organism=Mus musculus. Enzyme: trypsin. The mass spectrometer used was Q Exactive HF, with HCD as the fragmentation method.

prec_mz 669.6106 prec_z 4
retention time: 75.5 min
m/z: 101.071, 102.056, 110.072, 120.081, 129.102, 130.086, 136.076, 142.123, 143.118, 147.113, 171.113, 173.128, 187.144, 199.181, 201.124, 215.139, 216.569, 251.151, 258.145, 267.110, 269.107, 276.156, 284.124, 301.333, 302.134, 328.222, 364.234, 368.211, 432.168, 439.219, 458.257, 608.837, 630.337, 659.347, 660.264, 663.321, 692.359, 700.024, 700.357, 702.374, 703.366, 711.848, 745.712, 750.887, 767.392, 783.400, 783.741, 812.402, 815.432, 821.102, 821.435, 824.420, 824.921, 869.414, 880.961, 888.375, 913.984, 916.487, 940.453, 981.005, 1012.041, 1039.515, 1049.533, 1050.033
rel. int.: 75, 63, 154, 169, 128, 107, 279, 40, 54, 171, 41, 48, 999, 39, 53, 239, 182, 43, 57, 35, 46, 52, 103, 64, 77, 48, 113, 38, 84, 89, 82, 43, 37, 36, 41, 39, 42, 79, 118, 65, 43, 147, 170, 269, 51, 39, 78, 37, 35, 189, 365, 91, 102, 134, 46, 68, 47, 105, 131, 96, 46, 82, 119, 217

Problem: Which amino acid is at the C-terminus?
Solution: Lysine, written K.

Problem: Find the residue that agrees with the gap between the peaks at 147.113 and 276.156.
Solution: The distance between the peaks is 129.043, which fits the residue mass of glutamate (E), 129.043.

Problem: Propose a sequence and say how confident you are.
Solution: {"TIIIHHEAIFPSPRELEGPVYEK": "secure, 99%"}

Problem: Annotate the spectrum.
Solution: 187.144 -> a(2), 821.435 -> y(21)^3 iso1, 136.076 -> imm. Y, 750.887 -> y(13)^2, 215.139 -> b(2), 1050.033 -> y(18)^2 iso1, 821.102 -> y(21)^3, 147.113 -> y(1), 745.712 -> y(19)^3, 120.081 -> imm. F, 110.072 -> imm. H, 129.102 -> y(1)-H2O, 1049.533 -> y(18)^2, 700.357 -> y(18)^3 iso1, 364.234 -> internal-IIH, 130.086 -> y(1)-NH3, 916.487 -> y(16)^2, 284.124 -> internal-EGP, 824.921 -> y(14)^2 iso1, 981.005 -> y(17)^2, 824.420 -> y(14)^2, 439.219 -> y(3), 458.257 -> b(8)^2, 700.024 -> y(18)^3, 783.741 -> y(20)^3 iso1, 102.056 -> imm. E, 258.145 -> y(2)-H2O, 276.156 -> y(2), 328.222 -> b(3), 880.961 -> y(15)^2, 1012.041 -> b(18)-H2O^2, 251.151 -> internal-IH, 692.359 -> y(6), 783.400 -> y(20)^3, 267.110 -> internal-HE